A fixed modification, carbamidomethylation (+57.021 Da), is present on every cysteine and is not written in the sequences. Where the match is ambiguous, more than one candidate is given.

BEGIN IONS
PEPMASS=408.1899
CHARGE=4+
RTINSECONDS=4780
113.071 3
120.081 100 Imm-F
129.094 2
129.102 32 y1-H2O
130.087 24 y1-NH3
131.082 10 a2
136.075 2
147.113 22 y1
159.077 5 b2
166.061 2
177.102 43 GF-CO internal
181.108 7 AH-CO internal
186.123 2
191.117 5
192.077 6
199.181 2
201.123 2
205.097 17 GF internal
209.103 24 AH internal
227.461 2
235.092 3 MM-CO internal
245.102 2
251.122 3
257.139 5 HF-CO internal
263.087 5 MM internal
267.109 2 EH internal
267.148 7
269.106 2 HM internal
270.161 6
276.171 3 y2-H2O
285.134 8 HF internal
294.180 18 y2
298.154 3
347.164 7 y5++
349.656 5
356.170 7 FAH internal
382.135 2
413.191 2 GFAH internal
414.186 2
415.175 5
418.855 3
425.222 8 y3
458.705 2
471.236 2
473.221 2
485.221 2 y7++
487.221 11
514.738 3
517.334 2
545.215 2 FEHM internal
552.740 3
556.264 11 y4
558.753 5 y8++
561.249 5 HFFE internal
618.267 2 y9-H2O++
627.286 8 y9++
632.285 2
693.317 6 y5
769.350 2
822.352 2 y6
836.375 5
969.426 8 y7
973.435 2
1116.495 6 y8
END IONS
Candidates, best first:
#1 TGFAHFFEHMMFK (confidence 0.99)
Chemical formula: C78H104N18O17S2
Cleavages seen: 10 of 12
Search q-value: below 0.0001
Precursor neutral mass: 1628.730 Da
Order not fixed by the main ion series: T1-G2, F3-A4

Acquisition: Sample organism: Myxococcus xanthus DK 1622. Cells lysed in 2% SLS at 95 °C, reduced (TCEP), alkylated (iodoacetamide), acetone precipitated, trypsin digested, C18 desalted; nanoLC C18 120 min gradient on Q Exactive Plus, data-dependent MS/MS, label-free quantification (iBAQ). Sample conditions: strain: DK1622 derivative. Digest: trypsin.